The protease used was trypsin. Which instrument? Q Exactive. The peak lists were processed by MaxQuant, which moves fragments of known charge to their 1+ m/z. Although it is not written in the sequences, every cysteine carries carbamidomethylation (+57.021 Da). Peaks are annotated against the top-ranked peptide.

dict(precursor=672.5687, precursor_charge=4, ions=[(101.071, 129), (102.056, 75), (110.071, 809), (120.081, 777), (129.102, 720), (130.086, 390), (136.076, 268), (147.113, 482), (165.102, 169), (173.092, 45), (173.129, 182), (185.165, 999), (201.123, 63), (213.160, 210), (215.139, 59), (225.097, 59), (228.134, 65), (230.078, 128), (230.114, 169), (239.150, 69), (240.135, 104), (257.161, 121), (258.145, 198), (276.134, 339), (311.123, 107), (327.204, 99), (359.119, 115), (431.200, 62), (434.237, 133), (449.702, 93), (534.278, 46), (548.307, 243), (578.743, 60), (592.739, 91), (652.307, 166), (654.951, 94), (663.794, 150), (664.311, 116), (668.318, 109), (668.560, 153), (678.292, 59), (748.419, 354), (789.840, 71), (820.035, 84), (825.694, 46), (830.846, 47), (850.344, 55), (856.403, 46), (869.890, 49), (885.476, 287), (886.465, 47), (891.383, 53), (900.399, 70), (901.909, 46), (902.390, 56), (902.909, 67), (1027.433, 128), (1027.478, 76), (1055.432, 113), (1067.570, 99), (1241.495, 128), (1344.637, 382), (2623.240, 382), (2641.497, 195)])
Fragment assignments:
  147.113 y_1+ +K
  548.307 y_5+
  748.419 y_7+ +SI
  885.476 y_8+ +H
  900.399 y_16++
  825.694 y_22+++
  213.160 b_2+ +VI
  327.204 b_3+ +N
  1055.432 b_9+
  1241.495 b_11+ +EG
  129.102 y_1-H2O+
  130.086 y_1-NH3+
  257.161 y_2-H2O+
  258.145 y_2-NH3+
  434.237 y_8-H2O++
  1067.570 y_10-H2O+
  185.165 a_2+
  1027.433 a_9+
  668.318 precursor-NH3++++
  173.092 internal-TA
  173.129 internal-TV-CO
  201.123 internal-TV
  215.139 internal-IT
  225.097 internal-HS
  228.134 internal-IN
  230.078 internal-ND
  230.114 internal-TQ
  359.119 internal-NDE
  101.071 Imm-Q
  102.056 Imm-E
  110.071 Imm-H
  120.081 Imm-F
Sequences that fit:
1. VINDEFGIEEGLM(ox)TTVHSITATQK, carrying a calcium ion in place of two protons (+37.947 Da) at an undetermined site (confidence 40%)
2. something else (confidence 60%)
Neutral mass: 2686.246 Da